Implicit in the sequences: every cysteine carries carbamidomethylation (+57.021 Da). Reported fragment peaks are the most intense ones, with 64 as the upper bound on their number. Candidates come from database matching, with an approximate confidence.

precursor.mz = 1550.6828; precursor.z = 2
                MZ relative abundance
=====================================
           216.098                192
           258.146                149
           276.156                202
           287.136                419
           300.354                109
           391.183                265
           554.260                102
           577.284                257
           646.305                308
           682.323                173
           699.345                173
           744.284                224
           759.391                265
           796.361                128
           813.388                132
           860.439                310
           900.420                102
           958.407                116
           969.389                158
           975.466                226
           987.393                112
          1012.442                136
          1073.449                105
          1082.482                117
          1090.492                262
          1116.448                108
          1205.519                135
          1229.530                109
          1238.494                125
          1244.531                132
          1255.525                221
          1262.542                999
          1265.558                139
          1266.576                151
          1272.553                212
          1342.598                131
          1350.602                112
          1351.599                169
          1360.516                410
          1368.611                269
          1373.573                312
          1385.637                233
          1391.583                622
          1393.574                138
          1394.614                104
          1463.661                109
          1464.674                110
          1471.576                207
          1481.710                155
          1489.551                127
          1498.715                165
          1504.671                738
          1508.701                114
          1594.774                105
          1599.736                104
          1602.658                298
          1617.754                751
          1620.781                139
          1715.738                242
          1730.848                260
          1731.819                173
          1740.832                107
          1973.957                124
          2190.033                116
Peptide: SQALGNQNSENEILLEGDDDTLSS(ph)VDEK, 0.60; alternatively SQALGNQNSENEILLEGDDDTLS(ph)SVDEK, 0.40
Same sequence; the site is what is uncertain.
Protein's organism: Homo sapiens; Neutral mass: 3099.351 Da
Peak annotations, taking the likeliest candidate: 276.156 = y(2) | 391.183 = y(3) | 744.284 = y(6) | 958.407 = y(8) | 1073.449 = y(9) | 1360.516 = y(12) | 1489.551 = y(13) | 1602.658 = y(14) | 1715.738 = y(15) | 1265.558 = y(22)++ | 216.098 = b(2) | 287.136 = b(3) | 699.345 = b(7) | 813.388 = b(8) | 900.420 = b(9) | 1272.553 = b(12) | 1385.637 = b(13) | 1498.715 = b(14) | 1740.832 = b(16) | 258.146 = y(2)-H2O | 646.305 = y(6)-H3PO4 | 759.391 = y(7)-H3PO4 | 860.439 = y(8)-H3PO4 | 975.466 = y(9)-H3PO4 | 1090.492 = y(10)-H3PO4 | 1205.519 = y(11)-H3PO4 | 1262.542 = y(12)-H3PO4 | 1391.583 = y(13)-H3PO4 | 1504.671 = y(14)-H3PO4 | 1617.754 = y(15)-H3PO4 | 1730.848 = y(16)-H3PO4 | 554.260 = b(6)-NH3 | 682.323 = b(7)-NH3 | 796.361 = b(8)-NH3 | 1012.442 = b(10)-NH3 | 1255.525 = b(12)-NH3 | 1368.611 = b(13)-NH3 | 1481.710 = b(14)-NH3 | 1594.774 = b(15)-NH3

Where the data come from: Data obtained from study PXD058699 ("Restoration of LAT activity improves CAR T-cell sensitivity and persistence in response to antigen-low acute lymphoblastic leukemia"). Source species: Homo sapiens. Experimental condition: strain: Jurkat (CD22BBz CAR clone) co-incubated with NALM6; material: cells; time: 15 min co-incubation; extract: phosphopeptides (TiO2 and Fe-NTA enrichment); fraction: high pH fraction 11. The peptides result from digestion with trypsin. Fragmentation: HCD; instrument: Q Exactive HF-X.